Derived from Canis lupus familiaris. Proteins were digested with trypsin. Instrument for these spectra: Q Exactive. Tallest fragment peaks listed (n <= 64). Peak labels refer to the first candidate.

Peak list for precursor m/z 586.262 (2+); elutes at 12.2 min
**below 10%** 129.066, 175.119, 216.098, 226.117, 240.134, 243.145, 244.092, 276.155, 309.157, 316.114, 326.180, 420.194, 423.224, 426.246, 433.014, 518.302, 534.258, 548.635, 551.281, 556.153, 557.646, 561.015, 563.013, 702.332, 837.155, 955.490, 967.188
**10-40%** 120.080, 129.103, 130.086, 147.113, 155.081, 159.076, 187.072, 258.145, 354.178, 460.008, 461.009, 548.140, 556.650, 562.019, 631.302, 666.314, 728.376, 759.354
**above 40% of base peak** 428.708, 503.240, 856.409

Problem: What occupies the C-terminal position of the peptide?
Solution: Residue: arginine (R).

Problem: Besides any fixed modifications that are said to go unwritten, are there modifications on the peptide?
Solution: Yes. What should be reported: carbamidomethylation on C9.

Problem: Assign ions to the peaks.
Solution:
m/z 175.12: y1 +R
m/z 503.24: y4 +PC[Carbamidomethyl]A
m/z 631.30: y5 +Q
m/z 702.33: y6 +A
m/z 759.35: y7 +G
m/z 856.41: y8 +P
m/z 428.71: y8^2+
m/z 187.07: b2 +DA
m/z 316.11: b3 +E
m/z 420.19: y8-17^2+
m/z 159.08: a2
m/z 129.07: int. GA
m/z 155.08: int. PG
m/z 226.12: int. QP
m/z 354.18: int. PGAQ

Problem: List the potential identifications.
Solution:
#1 DAEPGAQPC[Carbamidomethyl]AR, near certain, 99%

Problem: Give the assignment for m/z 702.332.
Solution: The peak at m/z 702.332 is assigned to y6, which represents the last 6 residues (AQPCAR), charge 1+.

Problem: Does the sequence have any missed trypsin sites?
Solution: The peptide contains none.